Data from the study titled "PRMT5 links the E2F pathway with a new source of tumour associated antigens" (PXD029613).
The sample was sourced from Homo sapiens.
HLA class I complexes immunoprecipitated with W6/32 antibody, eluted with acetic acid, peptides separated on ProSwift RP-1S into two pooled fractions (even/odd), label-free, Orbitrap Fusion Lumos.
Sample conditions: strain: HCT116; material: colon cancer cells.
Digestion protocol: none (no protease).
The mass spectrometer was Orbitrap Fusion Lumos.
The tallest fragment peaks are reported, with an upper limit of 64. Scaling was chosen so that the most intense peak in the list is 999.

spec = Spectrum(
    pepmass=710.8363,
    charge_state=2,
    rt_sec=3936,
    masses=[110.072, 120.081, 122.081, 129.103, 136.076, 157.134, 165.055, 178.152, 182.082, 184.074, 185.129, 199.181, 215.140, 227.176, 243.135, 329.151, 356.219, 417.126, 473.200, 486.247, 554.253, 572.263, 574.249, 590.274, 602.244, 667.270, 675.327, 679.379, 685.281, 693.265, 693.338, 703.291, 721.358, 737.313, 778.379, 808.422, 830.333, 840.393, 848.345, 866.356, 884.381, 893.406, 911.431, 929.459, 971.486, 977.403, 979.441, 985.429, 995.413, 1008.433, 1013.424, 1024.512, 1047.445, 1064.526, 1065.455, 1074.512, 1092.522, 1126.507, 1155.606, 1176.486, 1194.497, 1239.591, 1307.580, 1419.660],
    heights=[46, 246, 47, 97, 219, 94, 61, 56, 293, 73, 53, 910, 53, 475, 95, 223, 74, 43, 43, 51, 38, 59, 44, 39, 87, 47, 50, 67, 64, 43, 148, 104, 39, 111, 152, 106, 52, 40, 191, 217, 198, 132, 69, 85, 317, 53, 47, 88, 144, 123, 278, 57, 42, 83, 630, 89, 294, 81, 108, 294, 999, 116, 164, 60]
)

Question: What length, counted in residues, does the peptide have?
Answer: A total of 12 residues.

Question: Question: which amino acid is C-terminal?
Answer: It is tyrosine (Y).

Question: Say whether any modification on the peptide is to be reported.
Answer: No, none to report.

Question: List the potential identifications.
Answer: LLEGDDGKTYFY
P(correct): 0.99

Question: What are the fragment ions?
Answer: {"y1": 182.082, "y2": 329.151, "y5": 721.358, "y6": 778.379, "y7": 893.406, "y8": 1008.433, "y9": 1065.455, "y10": 1194.497, "y11": 1307.580, "b2": 227.176, "b3": 356.219, "b9": 929.459, "b10": 1092.522, "b11": 1239.591, "y9-18": 1047.445, "y10-18": 1176.486, "b10-18": 1074.512, "a2": 199.181, "a10": 1064.526, "internal LE-28": 215.140, "internal LE": 243.135, "internal EGDD": 417.126, "immonium F": 120.081, "immonium Y": 136.076}